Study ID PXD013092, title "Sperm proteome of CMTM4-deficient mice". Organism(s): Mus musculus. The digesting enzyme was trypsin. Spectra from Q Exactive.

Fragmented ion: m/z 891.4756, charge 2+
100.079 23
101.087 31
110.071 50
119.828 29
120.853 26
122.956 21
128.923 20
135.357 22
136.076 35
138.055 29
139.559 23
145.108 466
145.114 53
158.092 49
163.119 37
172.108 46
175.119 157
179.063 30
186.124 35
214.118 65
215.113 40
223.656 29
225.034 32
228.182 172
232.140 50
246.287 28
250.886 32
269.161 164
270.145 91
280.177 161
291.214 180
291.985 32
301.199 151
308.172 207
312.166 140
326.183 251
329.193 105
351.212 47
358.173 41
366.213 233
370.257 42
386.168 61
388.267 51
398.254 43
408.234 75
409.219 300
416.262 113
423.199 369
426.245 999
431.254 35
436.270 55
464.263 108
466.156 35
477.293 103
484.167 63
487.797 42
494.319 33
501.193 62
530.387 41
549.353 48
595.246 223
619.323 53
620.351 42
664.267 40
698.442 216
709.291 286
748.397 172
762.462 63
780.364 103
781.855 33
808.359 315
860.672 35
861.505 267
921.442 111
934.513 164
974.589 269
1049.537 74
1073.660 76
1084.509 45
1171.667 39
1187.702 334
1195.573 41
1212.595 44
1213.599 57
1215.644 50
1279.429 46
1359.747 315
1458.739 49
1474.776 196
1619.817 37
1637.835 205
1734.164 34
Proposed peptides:
* (itraq4)-YN(deam)GDNVIYK(itraq4)PPGR, probability 0.99
Calculated monoisotopic mass: 1780.9352 Da
Precursor error: +0.8 ppm
Share of listed intensity explained: 62%
Bonds covered: 11 of 12
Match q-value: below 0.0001
Species: Mus musculus
Neutral mass: 1780.937 Da
Annotation: immonium Y (136.08), whole tag (145.11), y1-NH3 (158.09), y1 (175.12), internal-NV-CO (186.12), internal-NV (214.12), y2-NH3 (215.11), y2 (232.14), a1 (280.18), b1 (308.17), y3-NH3 (312.17), y3 (329.19), internal-K(itraq4)P (370.26), internal-GDNV (386.17), y4-H2O (408.23), y4-NH3 (409.22), b2 (423.20), y4 (426.25), y6²⁺ (431.25), internal-YK(itraq4) (436.27), y7²⁺ (487.80), internal-IYK(itraq4) (549.35), b4 (595.25), y5 (698.44), b5 (709.29), a6 (780.36), b6 (808.36), y6 (861.51), b7 (921.44), y7 (974.59), y8 (1073.66), b8 (1084.51), y9 (1187.70), y11 (1359.75), y12 (1474.78)